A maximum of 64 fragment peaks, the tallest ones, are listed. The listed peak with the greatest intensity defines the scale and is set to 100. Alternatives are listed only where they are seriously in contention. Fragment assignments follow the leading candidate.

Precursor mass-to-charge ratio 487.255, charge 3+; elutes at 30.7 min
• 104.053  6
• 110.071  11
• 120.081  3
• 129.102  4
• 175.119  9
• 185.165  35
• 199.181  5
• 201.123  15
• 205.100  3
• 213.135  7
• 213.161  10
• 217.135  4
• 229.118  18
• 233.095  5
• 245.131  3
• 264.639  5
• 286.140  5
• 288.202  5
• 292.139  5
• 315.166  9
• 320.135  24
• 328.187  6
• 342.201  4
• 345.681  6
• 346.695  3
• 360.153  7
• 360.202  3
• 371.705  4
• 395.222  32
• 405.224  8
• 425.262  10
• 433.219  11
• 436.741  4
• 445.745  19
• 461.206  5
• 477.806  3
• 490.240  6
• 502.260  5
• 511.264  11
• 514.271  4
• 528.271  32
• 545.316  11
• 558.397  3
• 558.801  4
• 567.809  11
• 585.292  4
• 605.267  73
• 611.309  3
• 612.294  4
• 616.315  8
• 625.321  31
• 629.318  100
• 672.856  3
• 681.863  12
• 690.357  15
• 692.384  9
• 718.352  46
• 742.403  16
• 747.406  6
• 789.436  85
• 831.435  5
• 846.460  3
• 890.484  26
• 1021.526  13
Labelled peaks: y1+ at 175.119, y2+ at 288.202, y3+ at 425.262, y3++ at 213.135, y4+ at 528.271, y4++ at 264.639, y5+ at 629.318, y5++ at 315.166, y6+ at 742.403, y6++ at 371.705, y9++ at 514.271, b3+ at 320.135, b4+ at 433.219, b5+ at 490.240, b6+ at 605.267, b7+ at 718.352, b8+ at 831.435, y5-H2O+ at 611.309, y5-NH3+ at 612.294, a3+ at 292.139, a4+ at 405.224, a7+ at 690.357, DI-CO internal at 201.123, DI internal at 229.118, IGD internal at 286.140, DII internal at 342.201, immonium H at 110.071
Peptide call: [-17.0265]-QAHIGDIITCHIR (firm)
Mods: cyclisation to pyroglutamate on the N-terminus; Theoretical neutral mass: 1458.7402 Da; Bond coverage: 10 of 12; Species: Akkermansia muciniphila; Residues whose order the peaks leave open: Q1-H3
Probable co-eluting peptide: VLDLMTPFGKGQR [z=3] - b2+ at 213.161, b3+ at 328.187, y5+ at 545.316, y6+ at 692.384, y7+ at 789.436, y8+ at 890.484, y9+ at 1021.526

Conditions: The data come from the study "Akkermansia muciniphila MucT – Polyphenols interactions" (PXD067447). The sample was taken from Akkermansia muciniphila ATCC BAA-835. Conditions of this sample: strain: MucT (ATCC BAA-835); material: cells; medium: basal medium; treatment: vehicle control; time: 12 h. The proteins had been digested by trypsin. Fragmentation by HCD; spectra measured on Orbitrap Exploris 480.